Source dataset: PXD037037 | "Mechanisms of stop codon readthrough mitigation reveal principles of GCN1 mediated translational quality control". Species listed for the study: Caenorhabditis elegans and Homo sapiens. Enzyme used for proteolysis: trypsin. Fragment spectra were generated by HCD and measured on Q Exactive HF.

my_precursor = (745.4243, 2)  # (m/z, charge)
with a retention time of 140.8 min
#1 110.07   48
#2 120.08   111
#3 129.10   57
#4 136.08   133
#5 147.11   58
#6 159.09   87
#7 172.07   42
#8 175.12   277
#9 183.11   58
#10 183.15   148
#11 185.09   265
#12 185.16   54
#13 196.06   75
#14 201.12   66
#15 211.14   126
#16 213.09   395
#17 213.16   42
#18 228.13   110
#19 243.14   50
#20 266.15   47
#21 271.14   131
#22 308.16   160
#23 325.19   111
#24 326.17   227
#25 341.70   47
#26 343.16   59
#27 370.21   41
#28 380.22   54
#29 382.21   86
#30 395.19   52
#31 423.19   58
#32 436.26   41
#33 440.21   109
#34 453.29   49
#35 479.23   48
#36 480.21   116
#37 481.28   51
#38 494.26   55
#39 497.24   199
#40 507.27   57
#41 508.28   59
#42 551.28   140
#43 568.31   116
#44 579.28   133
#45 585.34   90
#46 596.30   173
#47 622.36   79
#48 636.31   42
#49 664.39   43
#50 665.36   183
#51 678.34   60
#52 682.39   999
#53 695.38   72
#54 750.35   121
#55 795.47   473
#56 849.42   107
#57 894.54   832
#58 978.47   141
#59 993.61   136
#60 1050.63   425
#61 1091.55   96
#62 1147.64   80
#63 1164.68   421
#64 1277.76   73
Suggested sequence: DPLNGVVLPPALER - 99%
Modifications: none
Chemical formula: C67H112N18O20
Calculated mass: 1488.8300 Da
Precursor mass error: +2.7 ppm
Explained intensity: 79%
Backbone bonds with an ion: 9 of 13
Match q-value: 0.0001
Protein match: ATPase family AAA domain-containing protein 3 (atad-3, Q20748)
Residues: 310-323
Taxon: Caenorhabditis elegans
Precursor neutral mass: 1488.834 Da
Residues whose order the peaks leave open: D1-P2, P10-E13
What each peak is: 682.39 = y6+; 894.54 = y8+; 795.47 = y7+; 1050.63 = y10+; 1164.68 = y11+; 213.09 = b2+; 175.12 = y1+; 185.09 = a2+; 326.17 = b3+; 497.24 = b5+; 665.36 = y6-NH3+; 596.30 = b6+; 308.16 = b3-H2O+; 183.15 = internal PL-CO; 993.61 = y9+; 579.28 = b6-NH3+; 271.14 = internal NGV; 211.14 = internal PL; 480.21 = b5-NH3+; 568.31 = y5-NH3+; 325.19 = internal PLN; 228.13 = internal LN; 440.21 = b4+; 585.34 = y5+; 382.21 = internal PLNG; 1147.64 = y11-NH3+; 1277.76 = y12+; 695.38 = b7+; 678.34 = b7-NH3+; 508.28 = internal PPALE; 423.19 = b4-NH3+; 185.16 = internal VL-CO; 481.28 = internal PLNGV; 479.23 = b5-H2O+; 266.15 = internal PPA; 213.16 = internal VL; 172.07 = internal NG; 370.21 = internal NGVV
Further peaks fit a co-eluting peptide: WNTENQLGTVIEVNEQFGR, 3+, precursor 745.37. Ions: 507.27 = y4+; 636.31 = y5+; 750.35 = y6+; 849.42 = y7+; 978.47 = y8+; 1091.55 = y9+